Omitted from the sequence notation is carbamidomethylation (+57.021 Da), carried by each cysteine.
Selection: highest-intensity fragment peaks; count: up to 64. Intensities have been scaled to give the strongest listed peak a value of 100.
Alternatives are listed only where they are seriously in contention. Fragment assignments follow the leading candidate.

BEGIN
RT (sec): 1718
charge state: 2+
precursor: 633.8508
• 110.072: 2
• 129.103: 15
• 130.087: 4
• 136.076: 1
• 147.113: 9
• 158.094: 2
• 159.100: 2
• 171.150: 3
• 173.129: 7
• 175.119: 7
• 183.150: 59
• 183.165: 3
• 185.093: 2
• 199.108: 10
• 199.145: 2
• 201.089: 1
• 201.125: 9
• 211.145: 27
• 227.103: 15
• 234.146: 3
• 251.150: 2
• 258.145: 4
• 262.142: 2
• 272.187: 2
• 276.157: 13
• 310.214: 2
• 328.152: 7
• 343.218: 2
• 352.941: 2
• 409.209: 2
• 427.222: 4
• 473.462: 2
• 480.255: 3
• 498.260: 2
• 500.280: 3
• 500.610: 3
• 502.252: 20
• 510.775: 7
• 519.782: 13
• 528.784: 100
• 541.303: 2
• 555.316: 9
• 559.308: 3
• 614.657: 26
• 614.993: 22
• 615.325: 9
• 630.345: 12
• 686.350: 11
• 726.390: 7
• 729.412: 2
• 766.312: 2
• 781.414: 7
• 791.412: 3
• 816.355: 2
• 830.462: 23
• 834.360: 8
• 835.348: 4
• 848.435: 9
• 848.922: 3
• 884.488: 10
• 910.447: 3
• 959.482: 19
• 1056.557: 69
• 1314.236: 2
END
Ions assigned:
| m/z | ion |
|---|---|
| 147.11 | y(1)+ +K |
| 276.16 | y(2)+ +E |
| 502.25 | y(4)+ +PE |
| 630.35 | y(5)+ +K |
| 729.41 | y(6)+ +V |
| 830.46 | y(7)+ +T |
| 480.26 | y(8)++ +E |
| 1056.56 | y(9)+ +P |
| 528.78 | y(9)++ |
| 211.15 | b(2)+ +PI |
| 129.10 | y(1)-H2O+ |
| 130.09 | y(1)-NH3+ |
| 258.15 | y(2)-H2O+ |
| 519.78 | y(9)-H2O++ |
| 183.15 | a(2)+ |
| 173.13 | internal TV-CO |
| 199.11 | internal PE-CO |
| 201.13 | internal TV |
| 227.10 | internal PE |
| 328.15 | internal PET |
| 427.22 | internal PETV |
| 555.32 | internal PETVK |
Peptide call: PIPETVKPEEK
Probability: 99%
Modified residues: none
Calculated mass: 1265.6867 Da
Explained intensity: 67%
Backbone bonds with an ion: 8 of 10
Species: Homo sapiens
Order not shown by the fragments: P1-I2, P8-E9

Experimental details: In terms of species, the sample is from Homo sapiens. Acquired with HCD fragmentation.